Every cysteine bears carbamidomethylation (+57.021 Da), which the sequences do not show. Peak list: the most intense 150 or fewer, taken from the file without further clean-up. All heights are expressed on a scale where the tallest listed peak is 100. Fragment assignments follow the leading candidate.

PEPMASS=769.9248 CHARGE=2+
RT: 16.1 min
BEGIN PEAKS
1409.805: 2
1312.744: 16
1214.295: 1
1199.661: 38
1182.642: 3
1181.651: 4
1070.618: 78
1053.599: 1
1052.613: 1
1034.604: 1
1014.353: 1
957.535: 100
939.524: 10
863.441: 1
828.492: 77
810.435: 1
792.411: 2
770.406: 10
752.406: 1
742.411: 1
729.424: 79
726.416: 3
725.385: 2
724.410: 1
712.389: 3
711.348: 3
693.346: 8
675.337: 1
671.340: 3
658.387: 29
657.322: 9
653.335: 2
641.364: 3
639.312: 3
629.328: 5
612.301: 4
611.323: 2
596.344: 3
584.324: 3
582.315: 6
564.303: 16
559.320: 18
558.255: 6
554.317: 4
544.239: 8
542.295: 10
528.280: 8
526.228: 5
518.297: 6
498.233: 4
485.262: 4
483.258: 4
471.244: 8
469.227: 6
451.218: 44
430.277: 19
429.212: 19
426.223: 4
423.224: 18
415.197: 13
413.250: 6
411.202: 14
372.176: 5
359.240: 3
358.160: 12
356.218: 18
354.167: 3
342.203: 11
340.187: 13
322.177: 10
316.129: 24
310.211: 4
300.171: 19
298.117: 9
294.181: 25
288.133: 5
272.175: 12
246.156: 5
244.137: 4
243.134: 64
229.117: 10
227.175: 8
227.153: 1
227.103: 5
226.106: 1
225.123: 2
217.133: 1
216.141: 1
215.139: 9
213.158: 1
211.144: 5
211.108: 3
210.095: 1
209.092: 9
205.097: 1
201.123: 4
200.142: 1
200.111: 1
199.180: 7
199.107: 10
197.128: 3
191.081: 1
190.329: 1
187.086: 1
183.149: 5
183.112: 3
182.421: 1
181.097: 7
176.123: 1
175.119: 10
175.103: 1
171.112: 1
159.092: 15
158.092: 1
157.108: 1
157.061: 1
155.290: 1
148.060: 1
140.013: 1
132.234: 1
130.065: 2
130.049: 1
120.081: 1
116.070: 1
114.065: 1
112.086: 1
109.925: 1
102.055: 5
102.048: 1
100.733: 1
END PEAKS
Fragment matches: y_1 = 175.119 | y_2 = 246.156 | y_3 = 359.240 | y_4 = 430.277 | y_5 = 559.320 | y_6 = 658.387 | y_7 = 729.424 | y_8 = 828.492 | y_9 = 957.535 | y_10 = 1070.618 | y_11 = 1199.661 | y_12 = 1312.744 | y_13 = 1409.805 | b_2 = 227.103 | b_3 = 340.187 | b_4 = 469.227 | b_5 = 582.315 | b_6 = 711.348 | y_1-H2O = 157.108 | y_1-NH3 = 158.092 | y_4-NH3 = 413.250 | y_5-NH3 = 542.295 | y_6-NH3 = 641.364 | y_9-H2O = 939.524 | y_10-H2O = 1052.613 | y_10-NH3 = 1053.599 | y_11-H2O = 1181.651 | b_2-H2O = 209.092 | b_3-H2O = 322.177 | b_4-H2O = 451.218 | b_5-H2O = 564.303 | b_6-H2O = 693.346 | b_7-H2O = 792.411 | b_8-H2O = 863.441 | a_1 = 102.055 | a_2 = 199.107 | a_5 = 554.317 | VA internal = 171.112 | PL-CO internal = 183.149 | EV-CO internal = 201.123 | EV-H2O internal = 211.108 | PL internal = 211.144 | LE-CO internal = 215.139 | LE-H2O internal = 225.123 | EV internal = 229.117 | LE internal = 243.134 | LEV internal = 342.203 | ELE-H2O internal = 354.167 | LEL internal = 356.218 | ELE internal = 372.176 | ELEV internal = 471.244 | LELE internal = 485.262 | immonium R-NH3 = 112.086 | y_1 iso1 = 176.123 | a_2 iso1 = 200.111 | b_2-H2O iso1 = 210.095 | LE-CO internal iso1 = 216.141 | LE internal iso1 = 244.137
Best hit: EPLELEVAVEALAR (high)
Monoisotopic mass: 1537.8352 Da | Precursor mass error: -0.1 ppm | Cleavages seen: 13 of 13 | Precursor neutral mass: 1537.835 Da

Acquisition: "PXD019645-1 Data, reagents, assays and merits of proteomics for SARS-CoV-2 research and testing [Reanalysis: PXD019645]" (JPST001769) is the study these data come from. The protease here was trypsin. Source instrument: Orbitrap Fusion Lumos.